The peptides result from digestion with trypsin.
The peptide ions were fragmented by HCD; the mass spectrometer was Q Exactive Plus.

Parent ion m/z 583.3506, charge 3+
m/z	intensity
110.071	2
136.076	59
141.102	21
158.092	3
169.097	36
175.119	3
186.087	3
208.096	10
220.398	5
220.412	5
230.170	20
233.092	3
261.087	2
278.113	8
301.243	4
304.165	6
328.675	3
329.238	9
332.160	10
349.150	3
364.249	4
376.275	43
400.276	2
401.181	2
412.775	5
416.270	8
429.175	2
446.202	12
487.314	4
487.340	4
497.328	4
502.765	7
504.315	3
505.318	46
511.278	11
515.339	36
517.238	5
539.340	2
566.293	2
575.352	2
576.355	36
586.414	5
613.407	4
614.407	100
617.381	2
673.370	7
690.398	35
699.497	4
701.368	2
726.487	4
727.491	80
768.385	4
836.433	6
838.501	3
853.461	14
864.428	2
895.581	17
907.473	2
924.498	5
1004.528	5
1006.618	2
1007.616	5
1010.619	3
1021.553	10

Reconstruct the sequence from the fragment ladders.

In neutral form, the 3+ precursor at m/z 583.3506 has a mass of 1747.030 Da.

Take water plus a proton (19.018) as the start and read the y series from the C-terminus:
y1 376.275: +357.257 = K(+229.16)
y2 505.318: +129.043 = E
y3 576.355: +71.037 = A
y4 690.398: +114.043 = N
y5 853.461: +163.063 = Y
y6 924.498: +71.037 = A
y7 1021.553: +97.055 = P
Delta mass, final y ion to intact peptide (MH+): 726.48 = residues not identified by this step

b ions, from the N-terminus, starting at a proton (1.007):
b1 329.238: +328.231 = V with the terminal +229.16
b2 416.270: +87.032 = S
b3 515.339: +99.069 = V
b4 614.407: +99.068 = V
b5 727.491: +113.084 = L/I
b7 895.581: +168.090 = a gap, perhaps A + P

Matched peptide: [TMT6plex]-VSVVIPAYNAEK[TMT6plex]. Calculated mass: 1747.029 Da. Note that the steps do not separate L from I.

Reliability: 99%
Fragment annotation:
| m/z | ion |
|---|---|
| 376.275 | y1+ +K[TMT6plex] |
| 505.318 | y2+ +E |
| 576.355 | y3+ +A |
| 690.398 | y4+ +N |
| 853.461 | y5+ +Y |
| 924.498 | y6+ +A |
| 1021.553 | y7+ +P |
| 511.278 | y7++ |
| 329.238 | b1+ +[TMT6plex]-V |
| 416.270 | b2+ +S |
| 515.339 | b3+ +V |
| 614.407 | b4+ +V |
| 727.491 | b5+ +I |
| 895.581 | b7+ +PA |
| 673.370 | y4-NH3+ |
| 836.433 | y5-NH3+ |
| 907.473 | y6-NH3+ |
| 1004.528 | y7-NH3+ |
| 502.765 | y7-NH3++ |
| 497.328 | b3-H2O+ |
| 301.243 | a1+ |
| 487.340 | a3+ |
| 586.414 | a4+ |
| 699.497 | a5+ |
| 141.102 | PA-CO internal |
| 158.092 | NA-CO internal |
| 169.097 | PA internal |
| 186.087 | NA internal |
| 278.113 | YN internal |
| 332.160 | PAY internal |
| 349.150 | AYN internal |
| 446.202 | PAYN internal |
| 517.238 | PAYNA internal |
| 136.076 | immonium Y |
| 230.170 | intact tag |